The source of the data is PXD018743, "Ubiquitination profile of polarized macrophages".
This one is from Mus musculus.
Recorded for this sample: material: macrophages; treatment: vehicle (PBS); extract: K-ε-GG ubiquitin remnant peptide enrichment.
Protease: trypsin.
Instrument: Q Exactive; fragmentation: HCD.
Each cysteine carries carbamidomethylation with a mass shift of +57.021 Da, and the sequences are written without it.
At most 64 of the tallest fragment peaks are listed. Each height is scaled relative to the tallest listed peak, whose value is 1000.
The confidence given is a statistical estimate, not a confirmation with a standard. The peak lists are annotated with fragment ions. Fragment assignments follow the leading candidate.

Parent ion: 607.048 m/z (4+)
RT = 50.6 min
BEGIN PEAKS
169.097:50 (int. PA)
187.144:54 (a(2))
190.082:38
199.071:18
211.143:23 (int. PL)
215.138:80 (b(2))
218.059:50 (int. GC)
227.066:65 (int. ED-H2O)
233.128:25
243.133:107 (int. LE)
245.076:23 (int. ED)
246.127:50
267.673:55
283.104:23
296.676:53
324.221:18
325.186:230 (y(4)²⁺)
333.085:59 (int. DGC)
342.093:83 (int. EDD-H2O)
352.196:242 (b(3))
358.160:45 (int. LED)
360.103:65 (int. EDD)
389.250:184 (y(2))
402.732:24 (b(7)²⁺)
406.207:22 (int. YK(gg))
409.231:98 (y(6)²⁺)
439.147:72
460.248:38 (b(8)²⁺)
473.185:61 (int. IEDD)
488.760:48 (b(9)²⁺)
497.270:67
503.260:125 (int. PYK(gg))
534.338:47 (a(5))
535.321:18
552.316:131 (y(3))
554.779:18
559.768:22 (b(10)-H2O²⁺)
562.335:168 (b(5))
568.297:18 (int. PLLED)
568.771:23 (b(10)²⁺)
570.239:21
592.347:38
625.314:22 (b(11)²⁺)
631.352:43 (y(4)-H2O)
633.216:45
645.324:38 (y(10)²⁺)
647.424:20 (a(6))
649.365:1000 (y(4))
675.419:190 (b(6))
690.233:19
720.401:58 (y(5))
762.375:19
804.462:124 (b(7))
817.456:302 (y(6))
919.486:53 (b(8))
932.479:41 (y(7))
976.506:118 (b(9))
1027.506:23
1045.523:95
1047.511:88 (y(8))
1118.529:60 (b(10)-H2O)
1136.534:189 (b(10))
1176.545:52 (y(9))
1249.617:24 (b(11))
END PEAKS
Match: TLHPLLEDGCIEDDPAPYK(gg)K [high]
Modifications: a diglycine remnant of ubiquitin on K19
Molecular formula: C106H165N27O36S
Cleavages seen: 16 of 19
From protein: E3 ubiquitin-protein ligase RNF213 (Rnf213, E9Q555)
Residues: 2820-2839